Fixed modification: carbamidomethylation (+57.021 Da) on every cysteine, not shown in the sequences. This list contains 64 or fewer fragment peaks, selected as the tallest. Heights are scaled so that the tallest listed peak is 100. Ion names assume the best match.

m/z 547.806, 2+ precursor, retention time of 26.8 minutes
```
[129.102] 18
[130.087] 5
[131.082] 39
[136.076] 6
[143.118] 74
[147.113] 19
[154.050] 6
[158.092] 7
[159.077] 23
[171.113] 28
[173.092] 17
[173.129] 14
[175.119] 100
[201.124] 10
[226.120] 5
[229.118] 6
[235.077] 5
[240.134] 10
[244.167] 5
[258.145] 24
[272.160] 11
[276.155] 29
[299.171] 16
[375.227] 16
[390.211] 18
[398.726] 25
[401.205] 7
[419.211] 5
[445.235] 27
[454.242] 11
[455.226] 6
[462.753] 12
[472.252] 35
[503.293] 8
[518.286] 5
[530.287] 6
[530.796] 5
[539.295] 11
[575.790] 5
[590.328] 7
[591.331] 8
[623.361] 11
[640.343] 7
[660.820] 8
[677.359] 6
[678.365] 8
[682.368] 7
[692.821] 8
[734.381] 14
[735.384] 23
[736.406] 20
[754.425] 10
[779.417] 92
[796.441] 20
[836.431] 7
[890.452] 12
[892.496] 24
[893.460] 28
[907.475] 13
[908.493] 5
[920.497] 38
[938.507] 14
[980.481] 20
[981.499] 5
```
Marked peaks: y1 = 175.119 | y7-NH3 = 779.417 | a2 = 143.118 | b9 = 920.497 | y4 = 472.252 | b2 = 171.113 | y7++ = 398.726 | a9 = 892.496 | y7 = 796.441 | y7-NH3++ = 390.211 | b3 = 299.171 | y8-NH3 = 907.475 | y8++ = 462.753 | precursor-NH3++ = 539.295 | b6 = 623.361 | y4-H2O = 454.242 | y1-NH3 = 158.092 | y6-NH3 = 682.368 | y4-NH3 = 455.226 | internal QP = 226.120
Putative peptide: GIQPARPAER (0.90)
Formula: C46H79N17O14 | Backbone bonds with an ion: 4 of 9 | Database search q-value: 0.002 | Protein: Large ribosomal subunit protein eL34 (RpL34, Q5UAQ5) | Position in protein: 53-62 | Taxon: Bombyx mori | Neutral mass: 1093.597 Da
Apparently also in the isolation window: LSGTGSSGATVR, 2+, precursor 546.79. Ions: b2 = 201.124 | b3 = 258.145 | y5 = 503.293 | y6 = 590.328 | y7 = 677.359 | y8 = 734.381

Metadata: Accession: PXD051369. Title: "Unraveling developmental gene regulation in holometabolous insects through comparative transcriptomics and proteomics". The analysed material came from Bombyx mori. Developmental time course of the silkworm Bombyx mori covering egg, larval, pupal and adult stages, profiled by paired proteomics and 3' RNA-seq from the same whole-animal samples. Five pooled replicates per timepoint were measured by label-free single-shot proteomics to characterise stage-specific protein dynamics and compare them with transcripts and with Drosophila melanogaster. Recorded for this sample: material: whole animal; time: egg, freshly laid (white); stage: egg. Cleavage enzyme: trypsin. The fragmentation method was HCD, and the measurements were made on Orbitrap Exploris 480.